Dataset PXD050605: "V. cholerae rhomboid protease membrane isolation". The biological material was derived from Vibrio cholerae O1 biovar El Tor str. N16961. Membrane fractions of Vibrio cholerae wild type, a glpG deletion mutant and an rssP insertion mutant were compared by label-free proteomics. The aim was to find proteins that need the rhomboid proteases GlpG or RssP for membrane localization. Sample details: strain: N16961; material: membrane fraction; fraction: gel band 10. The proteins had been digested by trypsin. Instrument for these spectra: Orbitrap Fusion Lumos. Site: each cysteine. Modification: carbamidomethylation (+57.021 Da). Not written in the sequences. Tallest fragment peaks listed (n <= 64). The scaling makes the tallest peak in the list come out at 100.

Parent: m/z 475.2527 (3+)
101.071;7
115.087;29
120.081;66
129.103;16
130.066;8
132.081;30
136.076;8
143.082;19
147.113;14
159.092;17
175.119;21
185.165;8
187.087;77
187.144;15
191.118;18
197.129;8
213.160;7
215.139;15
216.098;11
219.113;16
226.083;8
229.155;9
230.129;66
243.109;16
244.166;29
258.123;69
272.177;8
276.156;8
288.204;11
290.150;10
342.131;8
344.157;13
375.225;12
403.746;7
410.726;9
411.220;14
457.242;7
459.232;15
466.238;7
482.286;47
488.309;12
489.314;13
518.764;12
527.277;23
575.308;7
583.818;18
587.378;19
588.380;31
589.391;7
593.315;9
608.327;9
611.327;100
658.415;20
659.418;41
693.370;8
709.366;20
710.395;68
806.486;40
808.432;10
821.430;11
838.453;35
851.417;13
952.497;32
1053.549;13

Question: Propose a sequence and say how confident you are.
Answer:
  AWLTNQVEGHLR	99%

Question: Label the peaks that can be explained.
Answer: 175.119 (y1) | 288.204 (y2) | 482.286 (y4) | 611.327 (y5) | 710.395 (y6) | 838.453 (y7) | 952.497 (y8) | 1053.549 (y9) | 527.277 (y9++) | 583.818 (y10++) | 258.123 (b2) | 593.315 (y5-H2O) | 693.370 (y6-NH3) | 821.430 (y7-NH3) | 410.726 (y7-H2O++) | 411.220 (y7-NH3++) | 518.764 (y9-NH3++) | 575.308 (y10-NH3++) | 230.129 (a2) | 187.144 (internal-LT-CO) | 197.129 (internal-LT-H2O) | 215.139 (internal-LT) | 216.098 (internal-TN) | 243.109 (internal-NQ) | 344.157 (internal-TNQ) | 457.242 (internal-LTNQ) | 101.071 (immonium Q) | 159.092 (immonium W)
Probably mixed in: AAFAVLVEK, 2+, precursor 474.28. Ions: 143.082 (b2) | 147.113 (y1) | 276.156 (y2) | 290.150 (b3) | 375.225 (y3) | 488.309 (y4) | 587.378 (y5) | 658.415 (y6)